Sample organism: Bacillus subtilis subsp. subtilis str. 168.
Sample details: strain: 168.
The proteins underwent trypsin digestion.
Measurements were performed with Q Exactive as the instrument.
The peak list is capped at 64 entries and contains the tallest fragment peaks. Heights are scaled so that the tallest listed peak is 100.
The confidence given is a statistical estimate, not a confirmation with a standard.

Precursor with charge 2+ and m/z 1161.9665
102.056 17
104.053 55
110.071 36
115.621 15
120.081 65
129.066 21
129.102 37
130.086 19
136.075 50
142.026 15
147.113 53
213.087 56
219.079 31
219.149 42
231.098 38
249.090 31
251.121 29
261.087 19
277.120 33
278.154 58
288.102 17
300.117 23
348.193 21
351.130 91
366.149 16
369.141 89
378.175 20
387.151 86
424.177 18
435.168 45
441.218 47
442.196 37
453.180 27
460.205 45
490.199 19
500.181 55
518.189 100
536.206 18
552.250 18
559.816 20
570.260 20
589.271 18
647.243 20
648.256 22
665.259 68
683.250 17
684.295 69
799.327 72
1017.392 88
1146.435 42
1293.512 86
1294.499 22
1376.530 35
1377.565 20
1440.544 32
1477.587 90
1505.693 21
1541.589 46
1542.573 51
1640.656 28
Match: ETSSMFVTM[+15.9949]FESMDNEYMK
P(correct): 99%
Modifications: oxidation on M9; Formula: C98H147N21O36S4; Calculated monoisotopic mass: 2321.9200 Da; Error: -0.7 ppm; Protein's organism: Bacillus subtilis; Neutral mass: 2321.918 Da; Stretches of unproven order: E1-T2, S3-M5, S12-M13
Peak assignments: 102.056 a1, 104.053 M immonium, 120.081 F immonium, 129.102 y1-H2O, 130.086 y1-NH3, 136.075 Y immonium, 147.113 y1, 213.087 b2-H2O, 219.079 int(SM), 231.098 b2, 249.090 int(TM[+15.9949]), 277.120 int(FE), 278.154 y2, 300.117 b3-H2O, 348.193 int(FVT), 366.149 int(SMF), 387.151 b4-H2O, 441.218 y3, 453.180 int(SSMF), 518.189 b5-H2O, 536.206 b5, 552.250 y4-H2O, 570.260 y4, 665.259 b6-H2O, 684.295 y5, 799.327 y6, 1017.392 y8, 1146.435 y9, 1293.512 y10, 1440.544 y11, 1477.587 y12-CH4SO, 1541.589 y12, 1640.656 y13